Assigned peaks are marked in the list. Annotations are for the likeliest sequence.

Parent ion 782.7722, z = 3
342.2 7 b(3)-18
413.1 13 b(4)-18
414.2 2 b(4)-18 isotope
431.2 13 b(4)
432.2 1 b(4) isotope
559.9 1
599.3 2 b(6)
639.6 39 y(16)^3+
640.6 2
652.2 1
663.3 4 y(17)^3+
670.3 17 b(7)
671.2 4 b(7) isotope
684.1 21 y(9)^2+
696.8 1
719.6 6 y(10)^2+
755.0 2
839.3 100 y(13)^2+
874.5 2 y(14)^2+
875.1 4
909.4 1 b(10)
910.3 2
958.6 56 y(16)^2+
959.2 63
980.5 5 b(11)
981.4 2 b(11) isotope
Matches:
- (ac)-SETAPAAPAAAPPAEK(tmt)APAK(tmt) 90%
PTMs: acetylation on the N-terminus, a TMT 6/10/11-plex tag on K16 and a TMT 6/10/11-plex tag on K20 | Chemical formula: C99[13C]8H174N24[15N]2O32 | Monoisotopic mass: 2345.2997 Da | Error: -2.1 ppm | Explained intensity: 79% | Bonds covered: 6 of 19 | Protein match: H1.2 linker histone, cluster member (H1f2, A0A0G2K654) | Position in protein: 2-21 | Protein's organism: Rattus norvegicus | Precursor neutral mass: 2345.295 Da | Order not fixed by the main ion series: S1-T3, P5-A6, P8-A10, P12-K20

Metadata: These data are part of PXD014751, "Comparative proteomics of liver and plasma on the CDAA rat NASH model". The sample originates from Rattus norvegicus. Proteolytic enzyme: trypsin. Peptides were fragmented with CID and the spectra were recorded on Orbitrap Fusion Lumos. Fragment masses are of low resolution, good to about 0.5 m/z.